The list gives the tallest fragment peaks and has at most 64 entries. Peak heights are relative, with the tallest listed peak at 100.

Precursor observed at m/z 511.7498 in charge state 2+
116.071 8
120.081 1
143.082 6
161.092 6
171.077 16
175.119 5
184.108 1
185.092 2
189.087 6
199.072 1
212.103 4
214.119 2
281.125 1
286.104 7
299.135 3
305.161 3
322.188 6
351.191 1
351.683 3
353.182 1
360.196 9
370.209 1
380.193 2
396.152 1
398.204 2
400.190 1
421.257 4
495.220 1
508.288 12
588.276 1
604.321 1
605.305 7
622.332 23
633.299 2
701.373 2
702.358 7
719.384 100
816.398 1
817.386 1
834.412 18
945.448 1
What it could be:
1. STDPNSVFR, 99%
Calculated monoisotopic mass: 1021.4829 Da
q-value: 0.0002
Protein match: Dual specificity protein kinase CLK4 (CLK4, Q9HAZ1)
Order not shown by the fragments: S1-T2
Assigned peaks: y_1 (175.119); y_2 (322.188); y_3 (421.257); y_4 (508.288); y_5 (622.332); y_6 (719.384); y_6²⁺ (360.196); y_7 (834.412); b_2 (189.087); y_2-NH3 (305.161); y_5-H2O (604.321); y_5-NH3 (605.305); y_6-H2O (701.373); y_6-NH3 (702.358); y_6-H2O²⁺ (351.191); y_6-NH3²⁺ (351.683); y_7-H2O (816.398); y_7-NH3 (817.386); b_2-H2O (171.077); b_3-H2O (286.104); a_2 (161.092); int(PN-CO) (184.108); int(PN) (212.103); int(PNS-H2O) (281.125); int(PNS) (299.135); int(PNSV) (398.204); imm. F (120.081)

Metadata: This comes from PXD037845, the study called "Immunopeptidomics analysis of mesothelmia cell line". Species of origin: Homo sapiens. No digest: the peptides were measured without adding a protease. Spectra from Orbitrap Fusion.